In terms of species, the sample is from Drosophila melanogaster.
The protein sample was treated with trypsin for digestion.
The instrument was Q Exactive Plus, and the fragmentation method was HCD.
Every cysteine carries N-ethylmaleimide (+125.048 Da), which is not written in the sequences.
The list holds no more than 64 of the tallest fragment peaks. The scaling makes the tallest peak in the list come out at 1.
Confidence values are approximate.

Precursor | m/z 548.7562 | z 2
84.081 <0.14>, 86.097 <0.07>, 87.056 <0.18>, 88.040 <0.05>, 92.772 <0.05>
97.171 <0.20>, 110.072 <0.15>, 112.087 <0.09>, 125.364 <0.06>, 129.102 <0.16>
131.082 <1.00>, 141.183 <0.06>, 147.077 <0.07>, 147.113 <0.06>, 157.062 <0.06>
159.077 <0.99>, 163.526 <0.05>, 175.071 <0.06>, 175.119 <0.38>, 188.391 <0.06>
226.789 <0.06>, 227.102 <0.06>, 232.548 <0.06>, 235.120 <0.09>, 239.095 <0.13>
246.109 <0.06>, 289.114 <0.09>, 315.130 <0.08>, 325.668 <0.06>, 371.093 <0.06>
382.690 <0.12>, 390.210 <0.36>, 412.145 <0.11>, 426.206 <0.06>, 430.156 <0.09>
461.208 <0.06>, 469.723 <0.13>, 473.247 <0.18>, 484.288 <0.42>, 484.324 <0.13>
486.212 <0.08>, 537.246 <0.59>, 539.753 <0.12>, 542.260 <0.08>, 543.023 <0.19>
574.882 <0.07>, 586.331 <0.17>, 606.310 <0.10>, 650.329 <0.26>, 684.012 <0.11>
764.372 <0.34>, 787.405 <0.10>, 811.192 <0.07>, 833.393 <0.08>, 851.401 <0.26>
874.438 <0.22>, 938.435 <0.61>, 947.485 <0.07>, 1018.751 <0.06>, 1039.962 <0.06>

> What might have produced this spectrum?
SASSNIM[Oxidation]SQR
ID confidence: high, 99%
Could also be: none in contention

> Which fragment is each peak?
mz,ion
86.097,imm L/I
87.056,imm N
112.087,imm R-NH3
131.082,a2
147.077,int. SS-CO
157.062,int. SS-H2O
159.077,b2
175.071,int. SS
175.119,y1
246.109,b3
289.114,int. SSN
315.130,b4-H2O
325.668,y5 2+
382.690,y6 2+
390.210,y3
426.206,y7 2+
430.156,b5-NH3
461.208,y8-NH3 2+
469.723,y8 2+
473.247,y4-CH4SO
537.246,y4
539.753,parent-H2O 2+
542.260,b6-H2O
586.331,y5-CH4SO
650.329,y5
764.372,y6
787.405,y7-CH4SO
833.393,y7-H2O
851.401,y7
874.438,y8-CH4SO
938.435,y8

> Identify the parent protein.
Twenty-four, isoform B (tyf, Q9W4M7), residues 1025 to 1034.